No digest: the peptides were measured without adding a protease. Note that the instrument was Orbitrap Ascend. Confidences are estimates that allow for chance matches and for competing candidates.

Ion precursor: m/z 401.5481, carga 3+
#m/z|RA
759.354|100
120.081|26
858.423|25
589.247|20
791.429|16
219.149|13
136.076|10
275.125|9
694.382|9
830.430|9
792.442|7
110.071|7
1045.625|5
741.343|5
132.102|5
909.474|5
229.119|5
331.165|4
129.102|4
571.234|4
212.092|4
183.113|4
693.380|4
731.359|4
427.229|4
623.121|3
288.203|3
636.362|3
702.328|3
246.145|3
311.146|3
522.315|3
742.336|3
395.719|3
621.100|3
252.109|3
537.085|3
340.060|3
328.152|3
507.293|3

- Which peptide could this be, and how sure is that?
  HHAQDLGVVNL
Estimated confidence: firm

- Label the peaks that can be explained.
  110.071 [H immonium]; 132.102 [y(1)]; 229.119 [y(2)-NH3]; 246.145 [y(2)]; 275.125 [b(2)]; 328.152 [b(3)-H2O]; 571.234 [b(5)-H2O]; 589.247 [b(5)]; 702.328 [b(6)]; 731.359 [a(7)]; 741.343 [b(7)-H2O]; 759.354 [b(7)]; 830.430 [a(8)]; 858.423 [b(8)]

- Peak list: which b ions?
  b2, b5, b6, b7 and b8.